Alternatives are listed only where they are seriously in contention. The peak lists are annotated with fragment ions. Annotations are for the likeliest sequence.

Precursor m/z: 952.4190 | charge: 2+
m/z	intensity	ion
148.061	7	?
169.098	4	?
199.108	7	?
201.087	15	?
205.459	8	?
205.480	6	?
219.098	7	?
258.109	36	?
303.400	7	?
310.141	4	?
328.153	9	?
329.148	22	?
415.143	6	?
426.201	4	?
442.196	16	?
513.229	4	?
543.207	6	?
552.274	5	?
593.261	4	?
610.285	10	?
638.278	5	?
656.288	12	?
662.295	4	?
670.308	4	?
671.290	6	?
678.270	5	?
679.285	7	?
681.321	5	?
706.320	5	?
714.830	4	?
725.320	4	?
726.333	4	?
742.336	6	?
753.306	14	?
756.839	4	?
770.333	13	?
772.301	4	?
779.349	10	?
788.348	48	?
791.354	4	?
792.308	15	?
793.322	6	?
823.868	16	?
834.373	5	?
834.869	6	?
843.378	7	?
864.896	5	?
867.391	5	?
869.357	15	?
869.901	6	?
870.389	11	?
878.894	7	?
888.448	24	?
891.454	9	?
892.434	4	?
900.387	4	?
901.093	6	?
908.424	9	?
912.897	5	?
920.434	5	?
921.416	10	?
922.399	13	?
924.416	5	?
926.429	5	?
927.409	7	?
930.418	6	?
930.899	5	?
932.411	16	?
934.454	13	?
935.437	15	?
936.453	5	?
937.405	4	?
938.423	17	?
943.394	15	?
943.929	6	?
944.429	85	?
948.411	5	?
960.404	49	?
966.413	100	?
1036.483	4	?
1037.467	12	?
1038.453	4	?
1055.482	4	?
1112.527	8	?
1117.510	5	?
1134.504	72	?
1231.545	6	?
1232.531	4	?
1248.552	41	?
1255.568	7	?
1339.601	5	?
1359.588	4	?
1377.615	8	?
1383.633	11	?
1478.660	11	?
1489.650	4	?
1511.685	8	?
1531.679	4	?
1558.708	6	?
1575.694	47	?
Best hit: unassigned
Measured neutral mass: 1902.823 Da

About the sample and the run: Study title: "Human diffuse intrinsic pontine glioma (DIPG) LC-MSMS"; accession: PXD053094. Species: Homo sapiens. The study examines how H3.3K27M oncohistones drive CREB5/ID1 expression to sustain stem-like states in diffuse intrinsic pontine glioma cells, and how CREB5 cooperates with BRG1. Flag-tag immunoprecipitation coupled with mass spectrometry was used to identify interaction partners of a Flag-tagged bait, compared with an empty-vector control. Sample conditions: material: anti-Flag immunoprecipitate from whole-cell lysate; extract: Flag affinity pull-down, SDS-PAGE gel bands. Cleaved with trypsin. Instrument: Q Exactive HF (fragmentation by HCD).